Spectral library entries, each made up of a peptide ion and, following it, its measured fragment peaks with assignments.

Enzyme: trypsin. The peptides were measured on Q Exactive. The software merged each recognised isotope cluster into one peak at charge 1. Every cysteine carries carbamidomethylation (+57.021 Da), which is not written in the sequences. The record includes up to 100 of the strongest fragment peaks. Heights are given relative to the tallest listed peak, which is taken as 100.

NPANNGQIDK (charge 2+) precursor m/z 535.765
101.071	2	Q immonium
101.108	2	K immonium
110.072	4	?
125.071	3	?
127.086	100	?
129.102	28	y_1-H2O
130.086	16	y_1-NH3
141.102	10	?
142.966	1	?
143.082	4	?
147.112	26	y_1
155.081	37	?
165.901	2	?
167.056	5	?
167.082	3	?
169.097	7	?
171.077	7	?
184.108	5	a_2
186.087	2	?
189.087	8	?
195.076	14	b_2-NH3
209.092	3	?
212.102	22	b_2
221.092	2	?
223.145	2	?
224.103	6	?
226.117	11	?
239.093	2	?
242.113	3	?
244.130	9	y_2-H2O
249.086	24	?
262.139	30	y_2
265.129	5	b_3-H2O
266.112	10	b_3-NH3
276.098	4	?
283.140	7	b_3
299.061	13	?
300.131	3	ANN internal
321.119	3	?
343.694	4	?
357.140	6	?
357.214	2	y_3-H2O
359.026	2	?
372.223	57	?
375.223	10	y_3
379.173	2	b_4-H2O
414.173	4	NNGQ internal
415.035	2	?
425.142	2	?
434.133	2	?
454.197	3	?
459.222	3	?
475.157	7	?
489.220	4	?
510.228	5	?
518.250	3	?
527.259	2	?
543.202	5	?
558.288	12	?
560.304	15	y_5
657.313	2	y_6-NH3
662.252	3	?
674.337	11	?
686.378	4	?
754.336	2	?
771.367	2	y_7-NH3
788.388	23	y_7
802.368	3	?
859.421	17	y_8
896.402	2	?
897.406	3	?
914.418	27	?
915.420	38	?
939.454	7	y_9-NH3
956.483	16	y_9
1036.469	10	?
Confidence: near certain, 99%

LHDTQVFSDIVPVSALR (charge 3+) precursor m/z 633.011
101.071	2	Q immonium
103.054	2	?
110.071	8	H immonium
115.086	1	?
119.049	1	?
120.081	62	F immonium
127.086	2	?
129.066	1	?
129.102	13	?
130.065	6	?
130.086	5	?
136.075	24	?
147.112	8	?
159.091	6	?
159.112	3	VS-CO internal
169.097	1	VS-H2O internal
169.133	9	VP-CO internal
171.112	2	?
172.073	2	?
175.086	5	?
175.118	9	y_1
185.129	1	AL internal
185.164	1	?
186.125	2	?
187.107	2	VS internal
191.117	3	?
197.128	6	VP internal
201.122	4	DI-CO internal
203.066	2	SD internal
204.134	5	?
217.097	7	?
219.112	2	?
229.118	1	DI internal
230.148	1	?
233.164	7	?
234.123	25	?
245.092	2	?
248.161	4	?
251.102	2	?
251.149	4	b_2
253.095	2	HD internal
261.123	2	?
261.159	4	?
262.118	8	?
305.179	3	?
315.167	1	?
316.163	3	?
332.123	3	FSD-H2O internal
337.183	2	?
350.134	4	FSD internal
355.197	2	PVSA internal
358.175	1	?
366.177	2	b_3
375.201	6	QVF internal
384.220	2	?
391.161	2	?
402.233	13	?
411.224	2	?
427.196	2	?
446.270	12	y_4
453.206	1	?
467.236	1	?
476.253	2	?
481.745	1	?
517.263	3	?
522.242	1	b_9^2
545.339	5	y_5
575.282	2	?
595.282	8	b_5
625.365	3	y_6-NH3
639.839	3	?
642.391	100	y_6
653.315	1	?
664.330	6	?
671.335	8	?
688.311	1	?
694.350	19	b_6
710.378	2	?
741.452	7	y_7
742.474	3	?
799.426	3	?
841.413	2	?
841.420	3	b_7
854.535	1	y_8
882.467	1	?
979.490	7	?
1025.454	2	b_9-H2O
1039.466	7	?
1043.474	14	b_9
1045.468	2	?
1078.560	3	?
1156.556	2	b_10
1157.545	2	?
1167.555	11	?
1193.587	30	?
1240.589	3	?
1265.672	2	?
1306.671	8	?
1311.630	3	?
1459.700	3	?
Confidence: near certain, 99%

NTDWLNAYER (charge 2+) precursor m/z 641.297
101.071	29	?
102.054	4	E immonium
110.071	30	?
111.055	4	?
112.086	3	R-NH3 immonium
116.070	5	?
119.049	5	?
120.080	31	?
126.054	5	?
127.049	4	?
127.086	3	?
129.065	16	?
129.102	24	?
130.065	8	?
130.086	19	?
132.079	6	?
136.075	23	Y immonium
142.122	16	?
143.081	27	?
145.060	3	?
147.112	25	?
152.106	4	?
153.065	6	?
157.133	7	?
158.092	6	y_1-NH3
159.091	45	W immonium
169.133	4	?
171.075	37	?
173.128	5	?
175.118	45	y_1
181.060	9	?
185.128	6	?
185.163	4	?
186.088	6	NA internal
187.085	7	?
187.143	18	?
188.102	50	a_2
197.128	7	?
198.086	14	b_2-H2O
199.070	26	b_2-NH3
199.179	29	?
201.122	4	?
207.111	6	?
214.154	3	?
215.138	7	?
216.097	83	b_2
225.096	5	?
226.081	5	?
227.174	8	?
228.132	5	LN internal
230.113	5	?
235.118	10	?
241.129	4	?
242.149	7	?
243.107	5	?
244.091	4	?
260.195	6	?
268.089	10	?
272.174	8	?
274.118	7	DW-CO internal
302.111	9	DW internal
304.160	8	y_2
313.114	15	b_3-H2O
314.097	10	b_3-NH3
331.123	19	b_3
341.105	5	?
347.227	12	?
382.134	3	?
403.161	6	TDW internal
410.130	6	?
414.208	7	?
450.198	5	y_3-NH3
464.284	6	?
467.222	23	y_3
469.276	5	?
472.179	7	?
489.208	5	?
500.173	4	b_4-NH3
510.289	16	?
518.285	4	?
538.258	27	y_4
629.342	4	?
635.272	16	y_5-NH3
647.350	17	?
652.301	100	y_5
663.278	5	?
698.391	27	?
727.376	3	?
733.866	4	?
760.422	11	?
765.386	84	y_6
772.843	4	?
926.514	7	?
951.462	69	y_7
1001.452	4	?
1036.537	3	?
1036.547	7	?
1066.491	55	y_8
1118.575	4	?
1177.507	6	?
Confidence: near certain, 99%

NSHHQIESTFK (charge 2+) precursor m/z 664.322
101.072	4	Q immonium
110.064	3	?
110.071	97	H immonium
115.050	2	?
120.080	64	F immonium
125.071	2	?
127.038	2	?
127.087	3	?
128.876	2	?
129.102	83	y_1-H2O
130.086	54	y_1-NH3
138.066	4	?
147.112	91	y_1
155.081	2	?
155.093	5	?
159.091	5	?
171.077	10	ST-H2O internal
173.128	60	?
174.088	5	a_2
175.119	13	?
179.093	3	?
189.086	48	ST internal
195.088	3	?
197.128	3	?
201.123	52	?
221.129	3	?
225.098	8	SH internal
226.119	3	?
244.130	5	?
247.131	7	HH-CO internal
248.162	3	?
249.098	6	?
258.099	9	?
262.139	100	?
266.123	15	HQ internal
270.144	32	?
275.123	17	HH internal
288.156	33	?
291.120	12	?
294.180	45	y_2
303.119	23	?
316.152	9	?
317.152	18	?
321.130	25	b_3-H2O
339.140	26	b_3
361.197	8	?
375.225	13	?
376.227	23	?
379.209	7	HQI internal
383.228	7	?
384.232	8	?
385.172	5	?
395.230	9	y_3
421.253	5	?
431.179	5	?
448.208	13	?
458.203	8	b_8-H2O^2
462.254	24	?
463.256	86	?
467.208	4	b_8^2
476.199	16	b_4
482.259	23	y_4
499.726	10	?
500.217	3	?
508.251	7	HQIE internal
517.269	5	?
541.256	3	?
587.236	6	b_5-NH3
593.291	6	y_5-H2O
603.293	3	?
604.255	22	b_5
611.301	8	y_5
620.319	15	?
645.367	6	?
647.309	7	?
655.322	6	prec-H2O^2
700.311	7	b_6-NH3
717.341	10	b_6
724.387	14	y_6
725.372	3	?
813.404	7	?
814.410	8	?
834.436	5	y_7-H2O
835.422	11	y_7-NH3
846.388	31	b_7
852.438	23	y_7
972.475	4	y_8-NH3
989.503	85	y_8
998.450	6	?
999.432	7	?
1016.463	4	?
1017.447	3	?
1091.522	8	?
1126.560	34	y_9
1310.612	22	?
Confidence: near certain, 99%